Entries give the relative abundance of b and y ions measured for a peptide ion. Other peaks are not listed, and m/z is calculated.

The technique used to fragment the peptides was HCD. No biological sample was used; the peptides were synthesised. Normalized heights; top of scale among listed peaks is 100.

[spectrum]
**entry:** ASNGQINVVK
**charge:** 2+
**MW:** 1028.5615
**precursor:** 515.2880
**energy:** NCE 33
Mass	int	Annotation
147.11	74	y1
159.08	39	b2
246.18	45	y2
273.12	2	b3
330.14	13	b4
345.25	17	y3
458.20	3	b5
459.29	80	y4
571.28	3	b6
572.38	76	y5
685.33	3	b7
700.44	24	y6
757.46	100	y7
784.39	5	b8
871.50	59	y8
883.46	7	b9
958.53	10	y9

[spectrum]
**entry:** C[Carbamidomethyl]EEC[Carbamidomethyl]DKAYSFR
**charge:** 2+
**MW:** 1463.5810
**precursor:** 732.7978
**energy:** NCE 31
Mass	int	Annotation
175.12	32	y1
290.08	74	b2
322.19	9	y2
409.22	52	y3
419.12	48	b3
523.74	25	y8^2
572.28	74	y4
579.15	7	b4
588.26	43	y9^2
643.32	100	y5
652.78	9	y10^2
694.18	10	b5
771.41	70	y6
886.44	56	y7
893.31	7	b7
1046.47	70	y8
1056.38	10	b8
1175.52	65	y9

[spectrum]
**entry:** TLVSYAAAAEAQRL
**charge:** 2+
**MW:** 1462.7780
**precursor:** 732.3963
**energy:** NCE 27
Mass	int	Annotation
215.14	100	b2
288.20	10	y2
314.21	26	b3
401.24	12	b4
416.26	10	y3
487.30	22	y4
532.28	2	y10^2
564.30	4	b5
616.34	30	y5
625.33	2	y12^2
635.34	7	b6
666.85	2	b13^2
687.38	45	y6
706.38	4	b7
758.42	50	y7
777.41	3	b8
829.45	60	y8
848.45	2	b9
900.49	59	y9
1063.55	25	y10
1150.59	59	y11
1249.65	24	y12

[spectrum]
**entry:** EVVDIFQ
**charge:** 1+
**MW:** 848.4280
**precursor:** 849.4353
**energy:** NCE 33
Mass	int	Annotation
147.08	35	y1
229.12	100	b2
294.14	72	y2
328.19	43	b3
443.21	95	b4
556.30	9	b5

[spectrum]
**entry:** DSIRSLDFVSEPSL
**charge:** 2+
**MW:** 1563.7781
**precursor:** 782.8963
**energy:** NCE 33
Mass	int	Annotation
132.10	4	y1
219.13	20	y2
316.19	100	y3
445.23	2	y4
467.74	2	b8^2
472.25	3	b4
559.28	1	b5
560.79	1	b10^2
672.37	4	b6
787.39	23	b7
934.46	14	b8
1033.53	11	b9
1120.56	6	b10
1249.61	29	b11

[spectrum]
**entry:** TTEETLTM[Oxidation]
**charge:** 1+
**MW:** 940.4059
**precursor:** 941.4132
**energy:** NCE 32
Mass	int	Annotation
166.05	35	y1
203.10	18	b2
267.10	100	y2
332.15	14	b3
380.18	20	y3
461.19	25	b4
481.23	11	y4
562.24	19	b5
675.32	9	b6

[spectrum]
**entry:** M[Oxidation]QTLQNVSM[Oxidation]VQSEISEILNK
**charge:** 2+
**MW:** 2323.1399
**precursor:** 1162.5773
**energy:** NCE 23
Mass	int	Annotation
261.16	44	y2
276.10	28	b2
374.24	78	y3
377.15	15	b3
487.32	35	y4
490.23	25	b4
616.37	8	y5
618.29	38	b5
703.40	76	y6
732.33	19	b6
816.48	27	y7
831.40	100	b7
918.43	18	b8
945.53	15	y8
1025.03	17	y18^2
1032.56	49	y9
1065.47	7	b9
1160.62	51	y10
1164.54	29	b10
1259.68	28	y11
1292.60	25	b11
1406.72	8	y12
1493.75	84	y13
1592.82	15	y14
1706.86	9	y15
1834.92	7	y16

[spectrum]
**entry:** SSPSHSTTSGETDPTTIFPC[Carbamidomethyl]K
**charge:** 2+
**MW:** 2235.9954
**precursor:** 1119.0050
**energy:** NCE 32
Mass	int	Annotation
307.14	15	y2
404.20	100	y3
496.22	8	b5
551.26	51	y4
583.25	8	b6
664.35	3	y5
684.29	4	b7
765.40	3	y6
785.34	3	b8
872.37	3	b9
939.93	7	y17^2
963.50	40	y8
1031.97	16	y19^2
1058.44	4	b11
1078.52	3	y9
1179.57	4	y10
1274.51	29	b13
1308.61	3	y11
1365.64	4	y12
1452.67	8	y13
1741.79	3	y16
1833.81	4	b18